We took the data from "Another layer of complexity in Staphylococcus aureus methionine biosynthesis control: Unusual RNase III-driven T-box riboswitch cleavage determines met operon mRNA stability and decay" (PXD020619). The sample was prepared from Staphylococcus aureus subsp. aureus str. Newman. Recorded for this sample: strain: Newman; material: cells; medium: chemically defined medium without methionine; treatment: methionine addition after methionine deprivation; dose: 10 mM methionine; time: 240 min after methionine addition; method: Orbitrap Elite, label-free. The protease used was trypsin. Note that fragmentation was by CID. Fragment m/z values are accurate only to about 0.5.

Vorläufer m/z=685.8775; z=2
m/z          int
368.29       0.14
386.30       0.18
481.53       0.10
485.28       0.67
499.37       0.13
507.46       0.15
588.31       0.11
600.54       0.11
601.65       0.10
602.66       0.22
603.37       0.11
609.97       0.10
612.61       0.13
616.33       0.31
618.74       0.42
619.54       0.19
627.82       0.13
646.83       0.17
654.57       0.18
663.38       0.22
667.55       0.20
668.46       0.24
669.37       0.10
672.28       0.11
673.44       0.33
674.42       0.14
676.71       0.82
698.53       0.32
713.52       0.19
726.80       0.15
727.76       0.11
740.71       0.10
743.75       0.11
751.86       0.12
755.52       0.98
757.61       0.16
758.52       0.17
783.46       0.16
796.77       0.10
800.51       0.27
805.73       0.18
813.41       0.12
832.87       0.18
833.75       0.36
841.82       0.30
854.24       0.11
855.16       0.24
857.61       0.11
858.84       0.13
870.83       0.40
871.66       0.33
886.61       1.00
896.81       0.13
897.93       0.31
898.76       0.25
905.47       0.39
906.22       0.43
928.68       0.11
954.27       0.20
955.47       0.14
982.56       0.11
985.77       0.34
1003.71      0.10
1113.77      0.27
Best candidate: [Carbamidomethyl]-VTQVMGPVIDVR
Probability: 0.70
Also possible: none found
Observed mass: 1369.740 Da
Fragment ions:
368.29: b3-18
386.30: b3
485.28: b4
616.33: b5
673.44: b6
674.42: b6+i
676.71: precursor-18(2+)
698.53: y6
755.52: y7
886.61: y8
982.56: b9
985.77: y9
1113.77: y10